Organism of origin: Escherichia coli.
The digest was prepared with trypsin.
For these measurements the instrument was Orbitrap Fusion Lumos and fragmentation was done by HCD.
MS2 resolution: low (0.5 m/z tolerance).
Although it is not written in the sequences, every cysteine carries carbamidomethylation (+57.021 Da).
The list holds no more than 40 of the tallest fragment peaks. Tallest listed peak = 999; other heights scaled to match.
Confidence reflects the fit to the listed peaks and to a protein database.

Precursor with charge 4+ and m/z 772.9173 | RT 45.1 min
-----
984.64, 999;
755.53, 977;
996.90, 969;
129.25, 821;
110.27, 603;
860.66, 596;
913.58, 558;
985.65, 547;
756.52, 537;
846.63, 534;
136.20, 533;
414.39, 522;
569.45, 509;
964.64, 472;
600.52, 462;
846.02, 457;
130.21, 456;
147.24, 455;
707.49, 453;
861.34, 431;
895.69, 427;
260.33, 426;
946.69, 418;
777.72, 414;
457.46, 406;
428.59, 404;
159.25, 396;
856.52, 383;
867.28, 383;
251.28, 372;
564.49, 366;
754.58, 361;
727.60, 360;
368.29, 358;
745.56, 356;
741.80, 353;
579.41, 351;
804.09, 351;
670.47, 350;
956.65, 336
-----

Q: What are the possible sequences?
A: RIEAVTGEGAITTVHADSDRLSEVAHLLK (confident, 99%)

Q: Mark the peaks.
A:
110.27  imm H
129.25  a1 or y1-H2O
147.24  y1
260.33  y2
457.46  b9^2
564.49  y15^3 or y5-NH3
569.45  b5
670.47  b6
727.60  b7
777.72  y14^2
804.09  b16^2
846.02  y15^2
856.52  b8
895.69  y16^2
913.58  b9
984.64  b10
985.65  b10 iso1
996.90  y18^2

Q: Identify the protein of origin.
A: Alanine--tRNA ligase (alaS, Q8X3W8), residues 694 to 722.

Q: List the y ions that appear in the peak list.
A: y1, y2, y14, y15, y16 and y18.

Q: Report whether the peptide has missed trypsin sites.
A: 2, after R1 and R20.

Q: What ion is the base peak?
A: m/z 984.64 represents b10, namely the first 10 residues (RIEAVTGEGA), charge 1+.